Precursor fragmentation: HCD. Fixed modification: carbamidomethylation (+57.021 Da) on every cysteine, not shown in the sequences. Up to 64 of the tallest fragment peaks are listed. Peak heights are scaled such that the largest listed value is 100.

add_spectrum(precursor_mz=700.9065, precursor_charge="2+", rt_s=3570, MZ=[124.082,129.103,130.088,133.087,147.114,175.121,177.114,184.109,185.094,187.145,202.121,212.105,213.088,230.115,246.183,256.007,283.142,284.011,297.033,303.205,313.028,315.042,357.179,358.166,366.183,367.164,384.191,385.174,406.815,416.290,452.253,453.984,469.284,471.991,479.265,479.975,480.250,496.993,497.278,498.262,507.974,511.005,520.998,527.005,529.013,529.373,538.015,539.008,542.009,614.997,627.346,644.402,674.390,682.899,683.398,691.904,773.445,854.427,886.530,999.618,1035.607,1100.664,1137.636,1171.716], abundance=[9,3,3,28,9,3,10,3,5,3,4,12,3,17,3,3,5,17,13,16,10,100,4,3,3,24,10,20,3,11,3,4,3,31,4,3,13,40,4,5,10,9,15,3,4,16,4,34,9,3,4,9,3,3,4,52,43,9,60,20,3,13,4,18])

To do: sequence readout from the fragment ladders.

The precursor m/z of 700.9065 at charge 2+ translates to a neutral mass of 1399.798 Da.

y-ion ladder, read starting at the C-terminus, from H2O plus a proton (19.018):
y1 147.114: +128.096 = K
y2 246.183: +99.069 = V
y3 303.205: +57.022 = G
y4 416.290: +113.085 = L/I
y5 529.373: +113.083 = L/I
y6 644.402: +115.029 = D
y7 773.445: +129.043 = E
y8 886.530: +113.085 = L/I
y9 999.618: +113.088 = L/I
y10 1100.664: +101.046 = T
From the final y ion to the whole peptide (MH+): 300.14 = perhaps H + Y, or N + W (order unknown)

What the steps support is <300.14>TLLEDLLGVK; they leave the rest open. I and L are not distinguished.

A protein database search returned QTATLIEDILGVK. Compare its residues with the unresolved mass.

- QTA: calculated 300.143, observed 300.14
Total: 1399.792 Da calculated, 1399.798 Da from the precursor.

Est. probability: 99%
Annotation: 147.114 y1, 246.183 y2, 303.205 y3, 416.290 y4, 529.373 y5, 644.402 y6, 773.445 y7, 886.530 y8, 999.618 y9, 1100.664 y10, 230.115 b2, 129.103 y1-H2O, 130.088 y1-NH3, 212.105 b2-H2O, 213.088 b2-NH3, 283.142 b3-H2O, 384.191 b4-H2O, 385.174 b4-NH3, 497.278 b5-H2O, 498.262 b5-NH3, 854.427 b8-H2O, 202.121 a2, 691.904 parent-H2O²⁺, 358.166 int IED